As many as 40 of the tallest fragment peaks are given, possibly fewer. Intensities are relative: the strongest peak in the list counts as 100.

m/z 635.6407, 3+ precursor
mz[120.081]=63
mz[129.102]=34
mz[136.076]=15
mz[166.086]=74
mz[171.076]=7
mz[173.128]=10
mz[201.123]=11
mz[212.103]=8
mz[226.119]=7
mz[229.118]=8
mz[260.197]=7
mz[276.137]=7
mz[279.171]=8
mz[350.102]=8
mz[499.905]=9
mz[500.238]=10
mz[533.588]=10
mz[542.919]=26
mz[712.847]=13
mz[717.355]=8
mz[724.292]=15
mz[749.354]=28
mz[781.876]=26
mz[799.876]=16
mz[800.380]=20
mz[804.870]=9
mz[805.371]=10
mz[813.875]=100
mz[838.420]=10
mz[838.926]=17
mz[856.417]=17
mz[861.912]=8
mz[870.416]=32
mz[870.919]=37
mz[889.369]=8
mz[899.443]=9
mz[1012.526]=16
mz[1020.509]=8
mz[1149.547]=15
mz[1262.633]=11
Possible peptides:
* SDM(+15.99)KPKTVIGDHGDELF [90%]
PTMs: oxidation on M3 | Molecular formula: C82H129N21O29S | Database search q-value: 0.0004 | Measured neutral mass: 1903.900 Da
Labelled peaks: imm(F) (120.081), y1 (166.086), int TV-28 (173.128), int TV (201.123), int M(+15.99)K (276.137), y2 (279.171), b3 (350.102), b14^2 (749.354), b15-18^2 (804.870), b15-18^2 M+1 (805.371), b15^2 (813.875), b16-17^2 (861.912), b16^2 (870.416), b16^2 M+1 (870.919), y8 (889.369)

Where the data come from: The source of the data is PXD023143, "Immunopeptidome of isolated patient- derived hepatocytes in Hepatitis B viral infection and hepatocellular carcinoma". Origin (species): Homo sapiens. The sample: extract: HLA-I bound peptides (immunoprecipitation). The peptides under study were measured in the absence of a protease digestion step. Instrument: Orbitrap Fusion Lumos (fragmentation by HCD).